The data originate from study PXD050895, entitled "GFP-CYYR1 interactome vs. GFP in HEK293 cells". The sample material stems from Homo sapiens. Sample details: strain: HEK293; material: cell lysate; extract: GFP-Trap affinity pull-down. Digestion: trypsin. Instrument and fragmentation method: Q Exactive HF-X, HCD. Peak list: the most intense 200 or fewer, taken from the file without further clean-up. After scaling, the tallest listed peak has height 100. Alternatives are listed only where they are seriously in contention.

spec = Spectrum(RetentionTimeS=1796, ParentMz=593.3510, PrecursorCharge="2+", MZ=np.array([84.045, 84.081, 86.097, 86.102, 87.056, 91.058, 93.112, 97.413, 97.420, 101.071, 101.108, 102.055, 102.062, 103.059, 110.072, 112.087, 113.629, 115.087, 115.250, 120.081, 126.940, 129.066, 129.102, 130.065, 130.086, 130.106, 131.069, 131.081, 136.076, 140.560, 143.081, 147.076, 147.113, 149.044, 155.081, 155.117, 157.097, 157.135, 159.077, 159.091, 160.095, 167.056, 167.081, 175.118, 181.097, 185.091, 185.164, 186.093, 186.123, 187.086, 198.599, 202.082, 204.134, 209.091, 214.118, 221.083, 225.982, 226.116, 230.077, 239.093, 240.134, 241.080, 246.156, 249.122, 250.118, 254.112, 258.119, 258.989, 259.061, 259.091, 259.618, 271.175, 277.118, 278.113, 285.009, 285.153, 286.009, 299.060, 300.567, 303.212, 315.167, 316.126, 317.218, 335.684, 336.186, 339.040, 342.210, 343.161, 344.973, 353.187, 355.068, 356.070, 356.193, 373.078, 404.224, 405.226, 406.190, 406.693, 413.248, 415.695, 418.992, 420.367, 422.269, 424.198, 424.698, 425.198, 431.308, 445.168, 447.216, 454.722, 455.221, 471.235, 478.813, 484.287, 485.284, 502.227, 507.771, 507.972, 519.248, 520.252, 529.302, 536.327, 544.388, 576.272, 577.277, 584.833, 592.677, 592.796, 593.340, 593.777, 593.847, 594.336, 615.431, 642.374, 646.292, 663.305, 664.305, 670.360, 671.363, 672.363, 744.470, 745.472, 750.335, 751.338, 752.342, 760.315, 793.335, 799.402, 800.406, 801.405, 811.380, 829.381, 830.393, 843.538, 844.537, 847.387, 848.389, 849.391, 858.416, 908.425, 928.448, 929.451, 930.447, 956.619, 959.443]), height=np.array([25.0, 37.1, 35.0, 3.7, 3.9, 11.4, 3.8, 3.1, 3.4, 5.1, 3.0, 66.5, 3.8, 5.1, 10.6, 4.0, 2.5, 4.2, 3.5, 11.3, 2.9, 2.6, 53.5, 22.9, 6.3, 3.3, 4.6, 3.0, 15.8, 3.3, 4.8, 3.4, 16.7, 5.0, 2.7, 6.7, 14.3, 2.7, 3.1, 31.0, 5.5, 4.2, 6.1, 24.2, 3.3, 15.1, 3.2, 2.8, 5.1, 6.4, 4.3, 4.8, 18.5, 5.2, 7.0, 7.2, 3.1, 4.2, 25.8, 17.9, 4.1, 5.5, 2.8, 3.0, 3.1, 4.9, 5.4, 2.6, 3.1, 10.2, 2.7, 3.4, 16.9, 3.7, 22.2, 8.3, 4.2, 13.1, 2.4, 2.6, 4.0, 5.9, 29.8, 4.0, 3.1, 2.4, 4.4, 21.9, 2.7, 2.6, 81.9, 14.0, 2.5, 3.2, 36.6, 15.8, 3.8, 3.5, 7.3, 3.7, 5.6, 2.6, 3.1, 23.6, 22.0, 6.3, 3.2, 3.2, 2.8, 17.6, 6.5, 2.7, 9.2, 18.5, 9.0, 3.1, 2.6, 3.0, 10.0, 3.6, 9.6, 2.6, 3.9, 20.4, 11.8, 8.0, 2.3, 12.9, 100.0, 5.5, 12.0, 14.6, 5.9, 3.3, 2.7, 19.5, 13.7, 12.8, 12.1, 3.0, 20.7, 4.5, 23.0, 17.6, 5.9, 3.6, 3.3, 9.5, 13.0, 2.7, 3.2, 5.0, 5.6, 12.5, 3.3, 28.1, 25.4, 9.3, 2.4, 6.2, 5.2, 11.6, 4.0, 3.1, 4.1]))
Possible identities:
1) NDLVEALKRK	90%
Chemical formula: C51H92N16O16
Calculated mass: 1184.6877 Da
Mass error: -0.2 ppm
Explained intensity: 24%
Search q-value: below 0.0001
Species: Homo sapiens
Neutral mass: 1184.687 Da
Peak identities:
y1 +K 147.113
y2 +R 303.212
y3 +K 431.308
y4 +L 544.388
y5 +A 615.431
y6 +E 744.470
y7 +V 843.538
y7^2 422.269
y8 +L 956.619
y8^2 478.813
y9^2 +D 536.327
b2 +ND 230.077
b3 +L 343.161
y1-H2O 129.102
y1-NH3 130.086
a1 87.056
a2 202.082
a3 315.167
precursor-NH3^2 584.833
E-H2O immonium 84.045
K-NH3 immonium 84.081
L/I immonium 86.097
K immonium 101.108
E immonium 102.055
R-NH3 immonium 112.087
E immonium+i 103.059
y1-H2O+i 130.106
y6+i 745.472
y7+i 844.537